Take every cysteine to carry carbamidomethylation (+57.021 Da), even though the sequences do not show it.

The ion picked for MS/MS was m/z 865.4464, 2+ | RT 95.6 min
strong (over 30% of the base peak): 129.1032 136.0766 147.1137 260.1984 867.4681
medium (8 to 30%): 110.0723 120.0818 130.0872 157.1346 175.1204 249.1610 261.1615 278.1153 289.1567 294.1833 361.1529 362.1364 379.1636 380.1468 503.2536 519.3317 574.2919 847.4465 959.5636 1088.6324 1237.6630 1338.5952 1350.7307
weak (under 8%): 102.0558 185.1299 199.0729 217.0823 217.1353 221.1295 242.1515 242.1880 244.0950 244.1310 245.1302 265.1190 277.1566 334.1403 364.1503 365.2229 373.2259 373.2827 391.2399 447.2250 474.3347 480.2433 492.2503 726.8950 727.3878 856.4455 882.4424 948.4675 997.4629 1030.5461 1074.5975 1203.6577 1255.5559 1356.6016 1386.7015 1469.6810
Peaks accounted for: y1 (147.1137), y4 (519.3317), y8 (959.5636), y9 (1074.5975), y10 (1237.6630), y11 (1350.7307), b2 (217.0823), b3 (380.1468), y1-H2O (129.1032), y1-NH3 (130.0872), b2-H2O (199.0729), b3-H2O (362.1364), a1 (102.0558), precursor-H2O++ (856.4455), internal-PFK (373.2259), immonium F (120.0818), immonium Y (136.0766)
Suggested sequence: ESYIYDPITEPFKK, probability 95%
Chemical formula: C82H120N16O25 | Theoretical neutral mass: 1728.8611 Da | Error: +9.9 ppm | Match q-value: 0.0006 | Source protein: Tubulin tyrosine ligase (CAALFM_C401730CA, A0A1D8PLC3) | Organism: Candida albicans | Stretches of unproven order: E1-S2, P7-E10, P11-K13
Probable second peptide in the scan: GGYTFDKLDEETILK, 2+, precursor 864.94. Ions: y2 (260.1984), b3 (278.1153), y3 (373.2827), b4 (379.1636), y4 (474.3347), y7 (847.4465), b8 (882.4424), b9 (997.4629), y9 (1088.6324), y10 (1203.6577), b11 (1255.5559), b12 (1356.6016), b13 (1469.6810)

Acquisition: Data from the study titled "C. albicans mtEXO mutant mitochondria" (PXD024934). Sample species: Candida albicans. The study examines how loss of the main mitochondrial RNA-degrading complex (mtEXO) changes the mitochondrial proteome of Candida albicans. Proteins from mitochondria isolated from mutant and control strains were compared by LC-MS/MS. Recorded for this sample: material: isolated mitochondria; extract: FASP trypsin digest. Proteolysis was carried out with trypsin. Measured on LTQ Orbitrap Elite (HCD).